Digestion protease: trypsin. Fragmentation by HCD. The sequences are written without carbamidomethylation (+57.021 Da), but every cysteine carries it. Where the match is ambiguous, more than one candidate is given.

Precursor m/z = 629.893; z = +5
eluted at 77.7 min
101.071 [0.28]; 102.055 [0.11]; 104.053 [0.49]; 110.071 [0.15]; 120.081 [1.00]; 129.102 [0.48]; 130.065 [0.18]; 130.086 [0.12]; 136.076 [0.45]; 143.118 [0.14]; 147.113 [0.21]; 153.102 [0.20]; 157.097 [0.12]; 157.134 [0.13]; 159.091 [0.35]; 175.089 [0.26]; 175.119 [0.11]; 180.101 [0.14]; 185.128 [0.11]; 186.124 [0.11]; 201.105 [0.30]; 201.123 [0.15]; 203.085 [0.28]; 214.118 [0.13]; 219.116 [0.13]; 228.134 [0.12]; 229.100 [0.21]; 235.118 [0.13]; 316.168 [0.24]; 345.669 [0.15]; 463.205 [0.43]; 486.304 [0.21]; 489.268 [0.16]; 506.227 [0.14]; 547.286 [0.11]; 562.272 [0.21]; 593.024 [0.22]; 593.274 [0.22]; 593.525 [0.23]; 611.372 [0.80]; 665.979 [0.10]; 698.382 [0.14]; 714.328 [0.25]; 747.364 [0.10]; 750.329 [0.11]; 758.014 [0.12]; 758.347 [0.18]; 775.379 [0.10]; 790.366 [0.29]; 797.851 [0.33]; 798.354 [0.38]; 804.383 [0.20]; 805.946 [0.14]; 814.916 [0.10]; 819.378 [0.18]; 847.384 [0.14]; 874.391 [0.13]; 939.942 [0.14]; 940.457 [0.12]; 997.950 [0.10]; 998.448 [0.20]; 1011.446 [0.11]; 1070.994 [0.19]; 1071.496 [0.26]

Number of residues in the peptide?
Peptide length = 25 residues.

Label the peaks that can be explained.
120.081: imm F; 104.053: imm M; 129.102: y1-H2O; 136.076: imm Y; 463.205: b4; 798.354: y11++ isotope; 159.091: imm W; 797.851: y11++; 201.105: int PM-CO; 790.366: y18+++; 101.071: imm Q; 203.085: b2; 1071.496: y16++ isotope; 175.089: a2; 714.328: y16+++; 316.168: b3; 562.272: b5; 147.113: y1; 229.100: int PM; 1070.994: y16++; 758.347: b19+++ isotope; 819.378: y19+++; 110.071: imm H; 847.384: y12++; 506.227: y7++; 939.942: y14++; 157.134: int AI-CO; 874.391: y6; 235.118: int PH; 130.086: y1-NH3; 758.014: b19+++; 228.134: int VQ; 185.128: int AI; 186.124: int GK; 1011.446: y7

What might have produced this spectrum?
- MAIM(+15.99)VQSPMFDGKVPHWYHFSCFWK, probability 0.98